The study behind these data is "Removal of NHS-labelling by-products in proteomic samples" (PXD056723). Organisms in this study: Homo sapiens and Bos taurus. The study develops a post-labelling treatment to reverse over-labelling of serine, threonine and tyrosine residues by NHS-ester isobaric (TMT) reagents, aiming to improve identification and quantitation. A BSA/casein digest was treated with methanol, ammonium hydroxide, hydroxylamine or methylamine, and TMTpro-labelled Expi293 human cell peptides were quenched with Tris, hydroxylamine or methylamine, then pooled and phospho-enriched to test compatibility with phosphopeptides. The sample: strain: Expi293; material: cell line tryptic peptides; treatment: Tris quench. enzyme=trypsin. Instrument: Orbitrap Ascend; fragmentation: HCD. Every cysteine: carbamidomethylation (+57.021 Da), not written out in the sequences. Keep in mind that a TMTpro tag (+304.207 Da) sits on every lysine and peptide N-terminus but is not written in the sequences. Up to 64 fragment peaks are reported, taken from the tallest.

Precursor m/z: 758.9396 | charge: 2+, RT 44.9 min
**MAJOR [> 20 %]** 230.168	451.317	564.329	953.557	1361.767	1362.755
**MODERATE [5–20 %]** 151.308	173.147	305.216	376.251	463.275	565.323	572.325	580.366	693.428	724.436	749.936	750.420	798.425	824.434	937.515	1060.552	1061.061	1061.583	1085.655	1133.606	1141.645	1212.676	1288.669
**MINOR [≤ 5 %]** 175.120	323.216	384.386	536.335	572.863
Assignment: ASTPYIEK
Confidence in the match: 0.99
Other possibilities: nothing close
Modifications: only the fixed ones
Formula: C57[13C]14H115N11[15N]4O20
Theoretical neutral mass: 1515.8794 Da
Precursor error: -9.7 ppm
Cleavages seen: 6 of 7
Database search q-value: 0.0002
From protein: FAST kinase domain-containing protein 4 (TBRG4, Q969Z0)
Protein positions: 63-70
Species: Homo sapiens
Order taken from the database: P4-Y5
Labelled peaks:
| m/z | ion |
|---|---|
| 451.317 | y1 |
| 580.366 | y2 |
| 953.557 | y5 |
| 1141.645 | y7 |
| 376.251 | b1 |
| 463.275 | b2 |
| 564.329 | b3 |
| 824.434 | b5 |
| 937.515 | b6 |
| 536.335 | a3 |
| 749.936 | precursor-H2O++ |
| 750.420 | precursor-NH3++ |